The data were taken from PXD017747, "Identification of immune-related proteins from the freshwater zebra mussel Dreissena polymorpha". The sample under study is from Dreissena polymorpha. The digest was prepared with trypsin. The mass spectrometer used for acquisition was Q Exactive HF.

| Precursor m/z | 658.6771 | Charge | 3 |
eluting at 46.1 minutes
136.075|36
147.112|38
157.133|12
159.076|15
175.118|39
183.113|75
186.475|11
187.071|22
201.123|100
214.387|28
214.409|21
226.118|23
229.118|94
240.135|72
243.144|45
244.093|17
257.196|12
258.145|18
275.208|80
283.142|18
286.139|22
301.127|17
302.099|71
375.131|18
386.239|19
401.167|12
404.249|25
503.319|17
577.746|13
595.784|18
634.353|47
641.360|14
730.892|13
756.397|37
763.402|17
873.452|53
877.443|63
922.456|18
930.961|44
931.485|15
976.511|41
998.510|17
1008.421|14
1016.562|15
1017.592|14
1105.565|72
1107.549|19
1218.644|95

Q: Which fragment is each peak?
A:
147.112: y(1) +K
275.208: y(2) +K
404.249: y(3) +E
503.319: y(4) +V
634.353: y(5) +M
763.402: y(6) +E
877.443: y(7) +N
976.511: y(8) +V
1105.565: y(9) +E
1218.644: y(10) +L
730.892: y(12)++ +NK
873.452: y(15)++ +GEV
930.961: y(16)++ +D
229.118: b(2) +LD
286.139: b(3) +G
756.397: b(7)
998.510: b(9) +LE
257.196: y(2)-H2O
386.239: y(3)-H2O
922.456: y(16)-NH3++
201.123: a(2)
258.145: a(3)
159.076: internal GE-CO
187.071: internal GE
243.144: internal NK
244.093: internal NE
302.099: internal DGE
375.131: internal NEM
401.167: internal DGEV

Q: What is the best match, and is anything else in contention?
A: {"LDGEVNKLEVNEMVEKK": "99%"}